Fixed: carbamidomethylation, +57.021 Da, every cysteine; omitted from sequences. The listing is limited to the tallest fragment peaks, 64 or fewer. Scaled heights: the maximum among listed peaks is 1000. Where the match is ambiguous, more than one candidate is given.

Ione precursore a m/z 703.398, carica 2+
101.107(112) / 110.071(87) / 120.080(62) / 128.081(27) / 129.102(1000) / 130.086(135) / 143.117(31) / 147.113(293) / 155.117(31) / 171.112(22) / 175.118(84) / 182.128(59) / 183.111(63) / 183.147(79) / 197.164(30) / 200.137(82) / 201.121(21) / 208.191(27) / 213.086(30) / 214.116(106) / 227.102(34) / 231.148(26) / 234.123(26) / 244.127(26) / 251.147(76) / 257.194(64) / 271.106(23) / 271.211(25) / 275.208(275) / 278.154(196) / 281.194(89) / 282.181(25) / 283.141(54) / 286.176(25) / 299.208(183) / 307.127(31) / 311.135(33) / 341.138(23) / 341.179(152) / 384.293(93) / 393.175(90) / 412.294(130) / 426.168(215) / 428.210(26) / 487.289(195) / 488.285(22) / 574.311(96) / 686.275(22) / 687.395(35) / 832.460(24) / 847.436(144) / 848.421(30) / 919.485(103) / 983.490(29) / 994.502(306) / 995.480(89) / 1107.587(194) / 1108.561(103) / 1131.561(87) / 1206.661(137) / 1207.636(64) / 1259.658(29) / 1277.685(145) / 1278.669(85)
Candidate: KAVIFCLSPDKK
Probability correct: 99%
Mods: only the fixed ones; Bond coverage: 10 of 11; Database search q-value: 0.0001; Source protein: Destrin, actin depolymerizing factor (DSTN, B5G1W5); Order not shown by the fragments: P9-D10
Explained peaks: {"129.10": "y1-H2O", "994.50": "y8", "147.11": "y1", "275.21": "y2", "487.29": "y4", "1107.59": "y9", "299.21": "b3", "341.18": "int. PDK", "1277.69": "y11", "847.44": "y7", "1206.66": "y10", "130.09": "y1-NH3", "412.29": "b4", "101.11": "a1", "574.31": "y5", "281.19": "b3-H2O", "200.14": "b2", "183.11": "b2-NH3", "120.08": "imm(F)", "182.13": "b2-H2O", "687.40": "y6", "143.12": "int. AV-CO", "213.09": "int. PD", "1259.66": "b11", "244.13": "int. DK", "428.21": "int. SPDK", "282.18": "b3-NH3", "271.21": "a3", "832.46": "b7", "171.11": "int. AV", "201.12": "int. LS"}

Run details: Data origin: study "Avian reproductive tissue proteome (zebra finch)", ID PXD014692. Organism of origin: Taeniopygia guttata. The study characterises the germline-restricted chromosome (GRC) of the zebra finch and tests whether GRC-linked gene paralogs are translated. Testes from seven males and ovaries from two females were analysed by gel-fractionated shotgun proteomics, searching for peptides specific to GRC-linked versus autosomal paralogs. Sample details: run type: fraction series; extract: RIPA buffer protein extract, SDS-PAGE in-gel tryptic digest. The proteins were cleaved with trypsin. Instrument used: Q Exactive. Fragmentation used: HCD.